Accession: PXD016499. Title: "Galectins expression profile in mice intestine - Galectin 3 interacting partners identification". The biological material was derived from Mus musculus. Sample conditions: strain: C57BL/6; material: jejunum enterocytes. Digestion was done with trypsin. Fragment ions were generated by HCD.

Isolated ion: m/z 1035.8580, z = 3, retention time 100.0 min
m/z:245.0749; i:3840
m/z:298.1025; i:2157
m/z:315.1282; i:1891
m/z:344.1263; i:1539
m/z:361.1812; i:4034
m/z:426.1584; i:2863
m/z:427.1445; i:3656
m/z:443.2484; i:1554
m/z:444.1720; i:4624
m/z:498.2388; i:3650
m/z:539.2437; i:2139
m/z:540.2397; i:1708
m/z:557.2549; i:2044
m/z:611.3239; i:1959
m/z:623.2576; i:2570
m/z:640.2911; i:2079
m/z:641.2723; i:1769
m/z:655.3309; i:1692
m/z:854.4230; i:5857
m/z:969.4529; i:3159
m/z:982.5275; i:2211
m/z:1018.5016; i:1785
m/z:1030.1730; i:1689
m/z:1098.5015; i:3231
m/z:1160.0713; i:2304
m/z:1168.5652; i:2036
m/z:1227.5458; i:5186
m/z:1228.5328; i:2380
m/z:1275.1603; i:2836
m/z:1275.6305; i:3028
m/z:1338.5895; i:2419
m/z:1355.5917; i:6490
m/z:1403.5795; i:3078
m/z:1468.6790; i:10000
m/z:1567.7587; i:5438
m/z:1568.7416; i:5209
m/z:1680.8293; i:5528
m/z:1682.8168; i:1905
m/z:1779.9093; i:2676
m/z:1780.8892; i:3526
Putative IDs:
#1 QADEITLQQADIVLVLQEEDGWLHGER: 99%
Modified residues: none; Molecular formula: C135H213N37O47; Bond coverage: 15 of 26; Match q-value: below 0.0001; Organism: Mus musculus; Neutral mass: 3104.552 Da
Ions assigned:
m/z:245.0749; i:3840; label:int. DE
m/z:298.1025; i:2157; label:b3-NH3
m/z:315.1282; i:1891; label:b3
m/z:344.1263; i:1539; label:unknown
m/z:361.1812; i:4034; label:y3
m/z:426.1584; i:2863; label:b4-H2O
m/z:427.1445; i:3656; label:b4-NH3
m/z:443.2484; i:1554; label:unknown
m/z:444.1720; i:4624; label:b4
m/z:498.2388; i:3650; label:y4
m/z:539.2437; i:2139; label:b5-H2O
m/z:540.2397; i:1708; label:unknown
m/z:557.2549; i:2044; label:b5
m/z:611.3239; i:1959; label:y5
m/z:623.2576; i:2570; label:unknown
m/z:640.2911; i:2079; label:b6-H2O
m/z:641.2723; i:1769; label:b6-NH3
m/z:655.3309; i:1692; label:unknown
m/z:854.4230; i:5857; label:y7
m/z:969.4529; i:3159; label:y8
m/z:982.5275; i:2211; label:unknown
m/z:1018.5016; i:1785; label:unknown
m/z:1030.1730; i:1689; label:precursor-NH3+++
m/z:1098.5015; i:3231; label:y9
m/z:1160.0713; i:2304; label:unknown
m/z:1168.5652; i:2036; label:unknown
m/z:1227.5458; i:5186; label:y10
m/z:1228.5328; i:2380; label:unknown
m/z:1275.1603; i:2836; label:y22++
m/z:1275.6305; i:3028; label:unknown
m/z:1338.5895; i:2419; label:unknown
m/z:1355.5917; i:6490; label:y11
m/z:1403.5795; i:3078; label:unknown
m/z:1468.6790; i:10000; label:y12
m/z:1567.7587; i:5438; label:y13
m/z:1568.7416; i:5209; label:unknown
m/z:1680.8293; i:5528; label:y14
m/z:1682.8168; i:1905; label:unknown
m/z:1779.9093; i:2676; label:y15
m/z:1780.8892; i:3526; label:unknown